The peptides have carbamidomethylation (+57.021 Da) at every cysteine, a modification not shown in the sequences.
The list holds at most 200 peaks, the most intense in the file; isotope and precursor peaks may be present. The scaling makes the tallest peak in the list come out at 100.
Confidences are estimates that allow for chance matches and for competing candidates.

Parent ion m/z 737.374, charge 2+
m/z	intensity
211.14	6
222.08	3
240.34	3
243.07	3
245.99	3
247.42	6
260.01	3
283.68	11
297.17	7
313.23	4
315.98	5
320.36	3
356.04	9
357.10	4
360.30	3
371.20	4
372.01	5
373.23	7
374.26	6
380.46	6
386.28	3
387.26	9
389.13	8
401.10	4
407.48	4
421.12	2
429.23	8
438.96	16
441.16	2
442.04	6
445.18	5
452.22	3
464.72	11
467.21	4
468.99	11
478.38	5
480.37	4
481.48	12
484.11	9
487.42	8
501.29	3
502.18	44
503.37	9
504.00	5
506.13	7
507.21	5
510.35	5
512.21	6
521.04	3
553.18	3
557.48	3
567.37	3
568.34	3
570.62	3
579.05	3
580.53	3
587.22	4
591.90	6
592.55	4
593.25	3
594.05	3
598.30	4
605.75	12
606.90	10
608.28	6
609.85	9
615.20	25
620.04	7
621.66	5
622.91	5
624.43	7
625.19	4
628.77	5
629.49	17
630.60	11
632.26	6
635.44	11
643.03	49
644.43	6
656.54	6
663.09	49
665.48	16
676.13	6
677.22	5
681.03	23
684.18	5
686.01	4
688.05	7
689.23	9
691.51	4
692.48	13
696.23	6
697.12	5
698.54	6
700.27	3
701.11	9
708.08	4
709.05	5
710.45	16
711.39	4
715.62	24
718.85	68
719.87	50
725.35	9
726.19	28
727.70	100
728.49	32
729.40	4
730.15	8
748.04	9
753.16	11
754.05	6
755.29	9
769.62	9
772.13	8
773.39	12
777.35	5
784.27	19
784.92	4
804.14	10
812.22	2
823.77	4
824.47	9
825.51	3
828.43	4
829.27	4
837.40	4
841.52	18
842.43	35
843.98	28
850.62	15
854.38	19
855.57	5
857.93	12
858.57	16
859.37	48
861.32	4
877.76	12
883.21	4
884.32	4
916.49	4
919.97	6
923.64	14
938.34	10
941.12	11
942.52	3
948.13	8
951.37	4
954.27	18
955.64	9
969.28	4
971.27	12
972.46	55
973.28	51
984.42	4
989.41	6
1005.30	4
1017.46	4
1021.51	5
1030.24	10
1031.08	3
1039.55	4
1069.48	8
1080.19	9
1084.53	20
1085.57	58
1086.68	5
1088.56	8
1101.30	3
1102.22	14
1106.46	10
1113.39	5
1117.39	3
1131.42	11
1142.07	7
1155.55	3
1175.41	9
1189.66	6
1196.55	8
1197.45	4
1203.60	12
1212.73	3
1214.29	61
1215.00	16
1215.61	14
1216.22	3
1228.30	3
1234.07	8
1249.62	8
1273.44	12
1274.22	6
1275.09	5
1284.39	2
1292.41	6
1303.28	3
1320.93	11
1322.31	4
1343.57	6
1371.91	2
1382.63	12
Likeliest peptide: MQELLQTQDFSK[Label:13C(6)]
Confidence: 0.99
Lower-ranked matches: none found
Modified residues: a heavy SILAC label on K12
Monoisotopic mass: 1472.7277 Da
Share of listed intensity explained: 15%
Source protein: EH domain-containing protein 1 (Ehd1, Q9WVK4)
Location: 359-370
Organism: Mus musculus
Neutral mass: 1472.733 Da
Order not shown by the fragments: M1-Q2, Q6-D9, F10-K12
Ions assigned: y9 (1085.57); y8 (972.46); y7 (859.37); y4 or b4 (502.18); b5 (615.20); y3 (387.26); b6-H2O (725.35); b4-H2O or y4-H2O (484.11); b9-H2O (1069.48); b3 (389.13); y10-H2O (1196.55); b3-NH3 (372.01); y9 13C (1086.68); b5-NH3 (598.30); y10-H2O 13C (1197.45); y2-H2O (222.08); b2-NH3 (243.07); b2 (260.01)

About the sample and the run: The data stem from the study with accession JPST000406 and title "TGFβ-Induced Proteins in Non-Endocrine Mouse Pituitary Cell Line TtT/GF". Sample organism: Mus musculus. Sample conditions: strain: TtT/GF; material: cultured cells; silac mix: vehicle (light) and SB431542 TGFβ receptor I inhibitor (heavy); fraction: fraction 2. The digesting enzyme was trypsin. Acquisition was done on LTQ Orbitrap. Expect fragment mass errors of up to 0.5 m/z.